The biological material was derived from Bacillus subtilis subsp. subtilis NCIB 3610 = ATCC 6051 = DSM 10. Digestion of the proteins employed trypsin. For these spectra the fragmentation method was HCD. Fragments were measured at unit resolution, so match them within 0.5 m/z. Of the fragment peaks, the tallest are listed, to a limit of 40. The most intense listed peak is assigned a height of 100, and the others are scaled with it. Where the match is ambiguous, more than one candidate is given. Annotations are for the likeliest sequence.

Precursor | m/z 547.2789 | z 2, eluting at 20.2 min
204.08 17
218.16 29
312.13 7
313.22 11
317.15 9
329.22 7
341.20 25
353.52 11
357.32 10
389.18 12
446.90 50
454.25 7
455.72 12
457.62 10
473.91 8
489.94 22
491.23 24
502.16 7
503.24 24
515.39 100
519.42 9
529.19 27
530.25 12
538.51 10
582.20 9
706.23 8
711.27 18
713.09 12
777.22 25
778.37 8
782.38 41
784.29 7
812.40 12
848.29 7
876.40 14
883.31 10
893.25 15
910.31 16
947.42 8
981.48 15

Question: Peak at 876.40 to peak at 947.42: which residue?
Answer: It works out to 71.02, which fits alanine (A) (residue mass 71.04).

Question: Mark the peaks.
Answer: y2 +AK 218.16, y3 +V 317.15, y5 +MA 519.42, y9(2+) 489.94, b3 +DRG 329.22, b6 +M[Oxidation]VM 706.23, b7 +A 777.22, b7(2+) 389.18, b8 +V 876.40, b9 +A 947.42, y5-NH3 502.16, b3-NH3 312.13, a8 848.29, parent-H2O(2+) 538.51, b7 iso1 778.37

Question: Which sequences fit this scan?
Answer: DRGM[Oxidation]VMAVAK 90% / DRGMVM[Oxidation]AVAK 5%

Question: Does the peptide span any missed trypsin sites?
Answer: 1: after R2.

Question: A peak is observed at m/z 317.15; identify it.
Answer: That's y3 at m/z 317.15, in other words the last 3 residues (VAK), charge 1+.